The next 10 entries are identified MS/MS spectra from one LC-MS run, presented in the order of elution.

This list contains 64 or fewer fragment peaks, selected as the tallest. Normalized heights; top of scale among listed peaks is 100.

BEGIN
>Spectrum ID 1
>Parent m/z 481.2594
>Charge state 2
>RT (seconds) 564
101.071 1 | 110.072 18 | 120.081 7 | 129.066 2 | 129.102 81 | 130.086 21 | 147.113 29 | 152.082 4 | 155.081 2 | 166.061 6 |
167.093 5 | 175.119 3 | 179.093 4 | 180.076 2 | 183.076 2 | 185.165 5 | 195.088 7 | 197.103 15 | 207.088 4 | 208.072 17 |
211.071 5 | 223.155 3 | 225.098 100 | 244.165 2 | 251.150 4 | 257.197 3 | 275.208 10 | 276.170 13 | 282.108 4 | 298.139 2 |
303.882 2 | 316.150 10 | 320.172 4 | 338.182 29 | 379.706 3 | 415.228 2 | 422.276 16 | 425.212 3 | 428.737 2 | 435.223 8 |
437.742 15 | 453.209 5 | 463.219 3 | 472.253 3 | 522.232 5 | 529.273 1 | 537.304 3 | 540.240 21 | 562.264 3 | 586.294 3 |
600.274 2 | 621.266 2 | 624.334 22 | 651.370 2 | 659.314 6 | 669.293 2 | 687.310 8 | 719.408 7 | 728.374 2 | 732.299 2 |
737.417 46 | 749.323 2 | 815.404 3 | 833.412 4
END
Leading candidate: SHLSDFKK [99%]
Molecular formula: C43H68N12O13
Order not fixed by the main ion series: none
Annotated peaks:
ion	m/z
b2	225.098
y1-H2O	129.102
y6	737.417
y1	147.113
b3	338.182
y5	624.334
b5	540.240
y1-NH3	130.086
H immonium	110.072
y3	422.276
a2	197.103
y7++	437.742
FK internal	276.170
y2	275.208
LSD internal	316.150
b6	687.310
y6-H2O	719.408
F immonium	120.081
a6	659.314
b5-H2O	522.232
HLSD internal	453.209
b2-H2O	207.088
HL internal	251.150
b3-H2O	320.172
LSDF internal	463.219
b4	425.212
b7	815.404
precursor-H2O++	472.253
y2-H2O	257.197
y4	537.304
HL-CO internal	223.155
LSD-H2O internal	298.139
y7-H2O++	428.737
b6-H2O	669.293

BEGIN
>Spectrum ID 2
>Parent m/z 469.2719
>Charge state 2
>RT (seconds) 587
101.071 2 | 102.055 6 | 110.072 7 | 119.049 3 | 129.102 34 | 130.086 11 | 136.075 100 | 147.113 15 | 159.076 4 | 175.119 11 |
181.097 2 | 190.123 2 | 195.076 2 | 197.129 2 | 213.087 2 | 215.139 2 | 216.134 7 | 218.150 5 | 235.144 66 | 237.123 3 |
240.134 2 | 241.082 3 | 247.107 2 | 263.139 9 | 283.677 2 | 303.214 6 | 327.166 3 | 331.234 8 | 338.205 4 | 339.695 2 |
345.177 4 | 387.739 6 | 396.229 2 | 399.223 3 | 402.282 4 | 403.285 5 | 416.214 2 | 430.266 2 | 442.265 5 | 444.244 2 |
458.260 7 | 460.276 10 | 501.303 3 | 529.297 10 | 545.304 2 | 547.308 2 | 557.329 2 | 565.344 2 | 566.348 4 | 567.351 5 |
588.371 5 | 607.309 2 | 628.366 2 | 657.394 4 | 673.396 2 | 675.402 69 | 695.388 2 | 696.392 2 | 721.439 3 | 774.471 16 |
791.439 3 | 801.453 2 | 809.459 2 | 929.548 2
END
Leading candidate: YVSKELAK [99%]
Molecular formula: C43H72N10O13
Order not fixed by the main ion series: none
Annotated peaks:
ion	m/z
Y immonium	136.075
y6	675.402
a2	235.144
y1-H2O	129.102
y7	774.471
y1	147.113
y1-NH3	130.086
y4	460.276
b2	263.139
y3	331.234
SK internal	216.134
SKEL internal	458.260
y7++	387.739
E immonium	102.055
y2	218.150
y4-H2O	442.265
y5	588.371
SKE internal	345.177
y6-H2O	657.394
y6++	338.205
SKE-H2O internal	327.166
b5	607.309
VSKE internal	444.244

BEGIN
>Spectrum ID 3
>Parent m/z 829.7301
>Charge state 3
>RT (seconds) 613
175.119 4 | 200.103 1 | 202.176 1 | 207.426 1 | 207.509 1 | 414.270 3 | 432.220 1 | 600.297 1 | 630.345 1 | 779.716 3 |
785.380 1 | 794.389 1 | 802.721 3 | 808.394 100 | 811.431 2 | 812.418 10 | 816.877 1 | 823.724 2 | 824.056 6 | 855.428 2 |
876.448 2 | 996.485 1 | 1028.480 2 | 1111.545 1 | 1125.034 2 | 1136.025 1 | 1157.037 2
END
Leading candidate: AQQLREEQQRQQQQM(+15.99)EQER [90%]
Molecular formula: C97H163N37O38S
Order not fixed by the main ion series: A1-Q2, Q3-E7, R10-E16, Q17-E18
Annotated peaks:
ion	m/z
precursor-CH4SO+++	808.394
precursor-NH3+++	824.056
y1	175.119
b18++	1157.037
precursor-H2O+++	823.724
b7	855.428
b16++	1028.480
y3	432.220
b2	200.103
y12++	816.877
y17-NH3++	1136.025
b9	1111.545

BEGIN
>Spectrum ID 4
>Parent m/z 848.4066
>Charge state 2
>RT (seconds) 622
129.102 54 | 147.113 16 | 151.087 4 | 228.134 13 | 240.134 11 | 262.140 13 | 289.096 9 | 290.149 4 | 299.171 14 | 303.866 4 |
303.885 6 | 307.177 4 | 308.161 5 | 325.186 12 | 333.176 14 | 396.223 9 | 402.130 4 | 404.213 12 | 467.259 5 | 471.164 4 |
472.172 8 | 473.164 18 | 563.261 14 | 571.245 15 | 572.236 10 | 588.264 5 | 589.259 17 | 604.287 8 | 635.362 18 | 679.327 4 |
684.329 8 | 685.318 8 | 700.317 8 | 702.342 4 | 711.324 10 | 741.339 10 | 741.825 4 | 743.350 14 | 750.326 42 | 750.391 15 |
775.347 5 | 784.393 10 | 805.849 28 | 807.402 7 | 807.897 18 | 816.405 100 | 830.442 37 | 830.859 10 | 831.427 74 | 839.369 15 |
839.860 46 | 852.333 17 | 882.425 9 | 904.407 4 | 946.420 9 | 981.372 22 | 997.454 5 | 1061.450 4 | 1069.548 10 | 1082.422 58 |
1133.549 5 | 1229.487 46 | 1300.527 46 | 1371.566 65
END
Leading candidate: IRHLDDM(+15.99)VHC(+57.02)QQK [90%]
Molecular formula: C69H114N24O22S2
Order not fixed by the main ion series: I1-D5, M7-V8, C10-Q11
Annotated peaks:
ion	m/z
precursor-CH4SO++	816.405
y1-H2O	129.102
b5	635.362
y1	147.113
b6	750.391
y4	563.261
b9-CH4SO	1069.548
b11++	711.324
y7-CH4SO	882.425
y7	946.420
y5	700.317
b9	1133.549
b12++	775.347
y8-CH4SO	997.454
y8	1061.450

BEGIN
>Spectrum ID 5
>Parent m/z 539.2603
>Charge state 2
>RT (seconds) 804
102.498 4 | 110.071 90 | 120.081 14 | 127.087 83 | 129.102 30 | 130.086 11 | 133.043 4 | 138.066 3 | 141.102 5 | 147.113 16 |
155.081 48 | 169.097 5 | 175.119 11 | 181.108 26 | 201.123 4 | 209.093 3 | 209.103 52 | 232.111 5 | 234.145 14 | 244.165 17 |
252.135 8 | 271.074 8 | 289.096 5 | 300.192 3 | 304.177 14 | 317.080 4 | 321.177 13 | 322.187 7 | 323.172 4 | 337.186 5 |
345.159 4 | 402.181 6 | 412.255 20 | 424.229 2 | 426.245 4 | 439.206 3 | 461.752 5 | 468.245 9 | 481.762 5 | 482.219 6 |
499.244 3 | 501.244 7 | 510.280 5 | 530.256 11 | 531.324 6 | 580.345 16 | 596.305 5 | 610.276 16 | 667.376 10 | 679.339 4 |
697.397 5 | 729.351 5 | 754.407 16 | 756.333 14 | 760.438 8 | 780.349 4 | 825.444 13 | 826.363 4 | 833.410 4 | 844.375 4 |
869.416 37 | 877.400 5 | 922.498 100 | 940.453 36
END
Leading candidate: HALC(+57.02)QFSSK [99%]
Molecular formula: C46H72N14O14S
Order not fixed by the main ion series: none
Annotated peaks:
ion	m/z
H immonium	110.071
b2	209.103
y7	869.416
y8	940.453
y1-H2O	129.102
a2	181.108
y1	147.113
b5	610.276
y2	234.145
b3-H2O	304.177
y6	756.333
F immonium	120.081
y3	321.177
precursor-H2O++	530.256
y1-NH3	130.086
y4	468.245
b3	322.187
b4	482.219
LC(+57.02)Q internal	402.181
y5	596.305
C(+57.02)Q internal	289.096
b7-H2O	826.363
b7	844.375
ALC(+57.02) internal	345.159
C(cam) immonium	133.043
Looks chimeric with: GPPASSPAPAPK (2+), giving b2 155.081, y2 244.165, b3 252.135, b4 323.172, y4 412.255, y6 580.345, y7 667.376, y8 754.407, y9 825.444, b10 833.410, y10 922.498

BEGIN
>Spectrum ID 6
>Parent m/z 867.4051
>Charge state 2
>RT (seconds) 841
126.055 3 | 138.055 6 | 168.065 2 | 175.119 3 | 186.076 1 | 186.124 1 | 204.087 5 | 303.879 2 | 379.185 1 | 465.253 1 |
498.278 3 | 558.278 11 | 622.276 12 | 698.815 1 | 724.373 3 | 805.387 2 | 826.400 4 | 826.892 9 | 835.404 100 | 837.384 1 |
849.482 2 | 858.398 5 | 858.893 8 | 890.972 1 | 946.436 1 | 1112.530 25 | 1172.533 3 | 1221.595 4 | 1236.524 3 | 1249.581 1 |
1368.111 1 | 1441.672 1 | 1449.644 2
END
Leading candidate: NVQRPESVSDHM(+15.99)YR [90%]
Molecular formula: C71H112N24O25S
Order not fixed by the main ion series: N1-R4, P5-E6, S7-D10
Annotated peaks:
ion	m/z
precursor-CH4SO++	835.404
b10	1112.530
y4	622.276
y4-CH4SO	558.278
precursor-NH3++	858.893
precursor-H2O++	858.398
a11	1221.595
y10-CH4SO	1172.533
b4	498.278
y10	1236.524
b6	724.373
y1	175.119
y8-CH4SO	946.436
a2	186.124
b11	1249.581
b12++	698.815

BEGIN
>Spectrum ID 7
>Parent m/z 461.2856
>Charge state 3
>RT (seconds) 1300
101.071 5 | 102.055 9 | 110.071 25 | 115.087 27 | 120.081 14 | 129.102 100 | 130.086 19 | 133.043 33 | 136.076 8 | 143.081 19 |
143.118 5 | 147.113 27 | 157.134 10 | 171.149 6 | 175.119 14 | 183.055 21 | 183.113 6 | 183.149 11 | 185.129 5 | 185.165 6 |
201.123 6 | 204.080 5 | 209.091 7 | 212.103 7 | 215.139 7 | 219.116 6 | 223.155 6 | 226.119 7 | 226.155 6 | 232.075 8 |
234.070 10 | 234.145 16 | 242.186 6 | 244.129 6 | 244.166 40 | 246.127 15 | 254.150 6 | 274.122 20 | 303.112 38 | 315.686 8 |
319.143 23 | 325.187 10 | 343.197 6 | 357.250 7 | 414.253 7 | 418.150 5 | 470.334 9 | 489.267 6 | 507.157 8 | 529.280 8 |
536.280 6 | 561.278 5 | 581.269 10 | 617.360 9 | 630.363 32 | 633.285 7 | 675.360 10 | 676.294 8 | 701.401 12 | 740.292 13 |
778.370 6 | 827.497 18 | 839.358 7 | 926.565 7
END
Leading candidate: LDKVVPLKENVK [90%]
Molecular formula: C63H112N16O18
Order not fixed by the main ion series: L1-V4, P6-L7, E9-V11
Annotated peaks:
ion	m/z
y1-H2O	129.102
y1	147.113
y1-NH3	130.086
y7	827.497
E immonium	102.055
y5	617.360
y8	926.565
y7++	414.253
y3-NH3	343.197
y4	489.267
a2	201.123

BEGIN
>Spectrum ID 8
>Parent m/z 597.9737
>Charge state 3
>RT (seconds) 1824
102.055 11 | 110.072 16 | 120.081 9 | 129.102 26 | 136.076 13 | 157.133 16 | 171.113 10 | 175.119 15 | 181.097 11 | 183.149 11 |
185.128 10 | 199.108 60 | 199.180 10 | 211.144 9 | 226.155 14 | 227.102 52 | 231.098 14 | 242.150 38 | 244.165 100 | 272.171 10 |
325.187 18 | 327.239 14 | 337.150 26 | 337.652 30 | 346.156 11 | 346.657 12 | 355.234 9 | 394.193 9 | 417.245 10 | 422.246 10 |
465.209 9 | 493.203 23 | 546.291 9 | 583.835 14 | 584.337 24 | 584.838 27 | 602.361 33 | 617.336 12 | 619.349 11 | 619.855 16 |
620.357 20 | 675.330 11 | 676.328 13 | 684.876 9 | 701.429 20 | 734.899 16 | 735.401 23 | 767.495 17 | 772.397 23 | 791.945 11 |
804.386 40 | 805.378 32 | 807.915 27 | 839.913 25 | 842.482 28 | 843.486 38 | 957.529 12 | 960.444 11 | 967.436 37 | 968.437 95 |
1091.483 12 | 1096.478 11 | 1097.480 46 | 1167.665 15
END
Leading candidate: LAEM(+15.99)DRDLMVGKLER [85%]; alternatively LAEMDRDLM(+15.99)VGKLER [5%]
Molecular formula: C74H130N22O25S2
Order not fixed by the main ion series: E3-L8, G11-K12, L13-E14
Annotated peaks, taking the likeliest candidate:
ion	m/z
y5	602.361
y14-CH4SO++	807.915
y14++	839.913
y6	701.429
a2	157.133
y1	175.119
b9	1091.483
E immonium	102.055
b8	960.444
b2	185.128
y3	417.245

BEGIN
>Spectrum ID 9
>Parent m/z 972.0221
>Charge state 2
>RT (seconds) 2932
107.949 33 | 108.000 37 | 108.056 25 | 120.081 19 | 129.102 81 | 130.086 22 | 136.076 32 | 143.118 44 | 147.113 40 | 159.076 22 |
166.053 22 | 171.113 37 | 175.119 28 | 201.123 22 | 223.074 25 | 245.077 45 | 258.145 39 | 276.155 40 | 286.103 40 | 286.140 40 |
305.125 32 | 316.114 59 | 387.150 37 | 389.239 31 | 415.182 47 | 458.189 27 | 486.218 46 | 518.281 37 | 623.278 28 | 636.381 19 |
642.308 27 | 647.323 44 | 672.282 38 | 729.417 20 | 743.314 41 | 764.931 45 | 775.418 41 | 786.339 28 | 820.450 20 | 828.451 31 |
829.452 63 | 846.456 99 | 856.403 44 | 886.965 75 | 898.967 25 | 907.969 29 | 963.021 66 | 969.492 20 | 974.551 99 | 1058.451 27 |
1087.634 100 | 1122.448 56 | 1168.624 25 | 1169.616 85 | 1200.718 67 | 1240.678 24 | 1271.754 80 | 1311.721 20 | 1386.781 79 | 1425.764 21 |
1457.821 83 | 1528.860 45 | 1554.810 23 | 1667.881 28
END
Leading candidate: AVDEAADALLKAKEELEK [99%]
Molecular formula: C84H143N21O31
Order not fixed by the main ion series: A1-V2
Annotated peaks:
ion	m/z
y9	1087.634
y8	974.551
y7	846.456
y13	1457.821
y1-H2O	129.102
y11	1271.754
y12	1386.781
y16++	886.965
y10	1200.718
precursor-H2O++	963.021
y15++	829.452
DEA internal	316.114
b4	415.182
b5	486.218
y14++	764.931
y14	1528.860
DE internal	245.077
y5	647.323
a2	143.118
b9	856.403
y6	775.418
b8	743.314
b3	286.140
y1	147.113
y2	276.155
a3	258.145
b7	672.282
b2	171.113
y4	518.281
DEAA internal	387.150
y3	389.239
y7-H2O	828.451
b16	1667.881
b12	1168.624
b17++	898.967
b15	1554.810
y1-NH3	130.086
b14	1425.764
y13++	729.417
y15-H2O++	820.450
b10	969.492
y11++	636.381

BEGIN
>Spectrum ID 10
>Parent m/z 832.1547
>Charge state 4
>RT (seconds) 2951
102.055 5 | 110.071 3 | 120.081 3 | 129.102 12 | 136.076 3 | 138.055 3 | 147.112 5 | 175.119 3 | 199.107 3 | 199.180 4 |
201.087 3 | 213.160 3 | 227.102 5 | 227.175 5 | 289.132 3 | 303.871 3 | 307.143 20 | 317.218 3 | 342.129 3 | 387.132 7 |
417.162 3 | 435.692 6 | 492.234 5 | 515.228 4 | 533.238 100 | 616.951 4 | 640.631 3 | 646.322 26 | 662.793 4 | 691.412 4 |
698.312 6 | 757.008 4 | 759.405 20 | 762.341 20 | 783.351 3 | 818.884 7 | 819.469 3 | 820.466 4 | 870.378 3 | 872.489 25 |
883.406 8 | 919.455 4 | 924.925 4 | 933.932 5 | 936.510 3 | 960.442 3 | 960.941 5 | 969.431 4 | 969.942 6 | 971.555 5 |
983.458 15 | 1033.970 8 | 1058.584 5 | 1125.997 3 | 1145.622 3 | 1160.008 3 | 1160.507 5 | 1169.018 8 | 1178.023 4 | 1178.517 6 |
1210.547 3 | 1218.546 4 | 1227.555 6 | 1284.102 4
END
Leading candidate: AM(+15.99)KDGVHDIPEDAQLETAENSSVIIIPEC(+57.02)K [99%]
Molecular formula: C140H229N37O52S2
Order not fixed by the main ion series: A1-D8, P10-D12, A18-E19, P27-E28
Annotated peaks:
ion	m/z
y4	533.238
y5	646.322
y7	872.489
y6	759.405
y2	307.143
b14++	762.341
b9	983.458
y1-H2O	129.102
b16++	883.406
b19++	1033.970
b22-H2O++	1169.018
b15++	818.884
PEC(+57.02) internal	387.132
b23++	1227.555
b13++	698.312
b22++ isotope	1178.517
b8++	435.692
E immonium	102.055
PE internal	227.102
y9	1058.584
y1	147.112
y8	971.555
b17++	933.932
b9++	492.234
II internal	227.175
b18-NH3++	960.941
II-CO internal	199.180
b9-CH4SO	919.455
b17-H2O++	924.925
y4-H2O	515.228
b24++	1284.102
b23-H2O++	1218.546
b12++	662.793
b22++	1178.023
b18-H2O++	960.442
PED internal	342.129
VI internal	213.160
H immonium	110.071
PE-CO internal	199.107
y10	1145.622
b8	870.378
AE internal	201.087
b21-NH3++	1125.997
y2-H2O	289.132

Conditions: The sample analysed here came from Homo sapiens. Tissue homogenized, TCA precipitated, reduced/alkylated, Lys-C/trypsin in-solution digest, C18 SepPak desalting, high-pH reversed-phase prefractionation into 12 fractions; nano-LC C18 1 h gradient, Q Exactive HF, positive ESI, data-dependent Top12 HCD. Proteins were proteolysed with trypsin. The peptide ions were fragmented by HCD.